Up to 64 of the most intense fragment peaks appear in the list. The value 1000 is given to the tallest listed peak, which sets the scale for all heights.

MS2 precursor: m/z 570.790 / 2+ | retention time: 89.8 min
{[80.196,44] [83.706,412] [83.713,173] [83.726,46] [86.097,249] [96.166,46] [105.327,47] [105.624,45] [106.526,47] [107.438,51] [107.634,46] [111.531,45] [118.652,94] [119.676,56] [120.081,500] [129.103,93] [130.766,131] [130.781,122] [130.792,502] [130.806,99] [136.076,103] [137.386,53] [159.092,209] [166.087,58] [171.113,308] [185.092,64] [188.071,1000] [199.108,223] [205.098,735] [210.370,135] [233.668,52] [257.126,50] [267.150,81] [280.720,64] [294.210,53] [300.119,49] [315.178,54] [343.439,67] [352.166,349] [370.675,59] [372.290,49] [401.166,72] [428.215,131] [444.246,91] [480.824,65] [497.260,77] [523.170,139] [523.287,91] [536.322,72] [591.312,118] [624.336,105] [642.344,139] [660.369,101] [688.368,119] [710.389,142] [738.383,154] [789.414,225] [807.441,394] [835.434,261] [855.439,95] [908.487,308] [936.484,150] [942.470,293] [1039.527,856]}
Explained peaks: 86.097 L/I immonium, 120.081 F immonium, 159.092 W immonium, 171.113 a2, 185.092 internal PS, 199.108 b2, 205.098 y1, 300.119 internal PSD, 352.166 y2, 401.166 b4, 428.215 internal PSDK, 444.246 internal SDKL, 536.322 internal KLFF, 624.336 b6-18, 642.344 b6, 688.368 internal PSDKLF, 789.414 b7, 855.439 y6, 908.487 a8, 936.484 b8, 942.470 y7, 1039.527 y8
Candidate: TPSDKLFFW 0.99
Modified residues: none; Formula: C57H77N11O14; Explained intensity: 49%; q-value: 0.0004; Protein match: Cytoplasmic aconitate hydratase (ACO1, P21399); Neutral mass: 1139.565 Da

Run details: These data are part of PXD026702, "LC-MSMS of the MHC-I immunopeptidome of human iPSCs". Origin (species): Homo sapiens. Sample conditions: strain: Fibro-iPSC; material: cells; treatment: interferon gamma; dose: 40 ng/mL; time: 72 hours; extract: MHC class I immunoprecipitation (W6/32). The workflow contained no protease digestion step. The mass spectrometer was Q Exactive HF.